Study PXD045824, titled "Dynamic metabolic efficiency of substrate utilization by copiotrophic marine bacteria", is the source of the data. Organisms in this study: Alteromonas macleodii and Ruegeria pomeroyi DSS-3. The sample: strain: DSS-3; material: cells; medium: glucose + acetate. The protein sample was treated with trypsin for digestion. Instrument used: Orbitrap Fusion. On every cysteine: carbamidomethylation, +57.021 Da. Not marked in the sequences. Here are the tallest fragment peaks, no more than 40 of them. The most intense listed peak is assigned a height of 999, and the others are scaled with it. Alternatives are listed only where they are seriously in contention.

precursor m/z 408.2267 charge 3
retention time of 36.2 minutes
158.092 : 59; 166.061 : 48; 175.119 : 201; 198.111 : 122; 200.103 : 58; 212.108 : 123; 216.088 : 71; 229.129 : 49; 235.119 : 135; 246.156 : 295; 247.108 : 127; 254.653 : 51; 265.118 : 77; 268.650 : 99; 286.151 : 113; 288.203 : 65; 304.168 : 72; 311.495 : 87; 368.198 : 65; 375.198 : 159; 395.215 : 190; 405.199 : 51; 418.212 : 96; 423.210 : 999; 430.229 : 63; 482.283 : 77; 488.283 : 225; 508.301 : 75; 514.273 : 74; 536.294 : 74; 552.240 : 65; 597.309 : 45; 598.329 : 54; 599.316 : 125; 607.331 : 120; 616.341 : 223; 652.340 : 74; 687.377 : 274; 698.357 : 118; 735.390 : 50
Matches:
* REHIAQIEAR (very high)
PTMs: none; Molecular formula: C51H87N19O16; Calculated monoisotopic mass: 1221.6578 Da; Precursor error: +0.4 ppm; Bond coverage: 8 of 9; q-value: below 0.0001; From protein: Ribonuclease E (rne, Q5LS75); Protein positions: 649-658; Organism: Ruegeria pomeroyi; Order taken from the database: R1-E2
Ions assigned: 158.092 y(1)-17; 175.119 y(1); 200.103 int. AQ; 212.108 b(3)^2; 229.129 y(2)-17; 246.156 y(2); 268.650 b(4)^2; 286.151 b(2); 304.168 b(5)^2; 368.198 b(6)^2; 375.198 y(3); 395.215 a(3); 405.199 b(3)-18; 423.210 b(3); 488.283 y(4); 508.301 a(4); 536.294 b(4); 598.329 y(5)-18; 599.316 y(5)-17; 607.331 b(5); 616.341 y(5); 687.377 y(6); 735.390 b(6)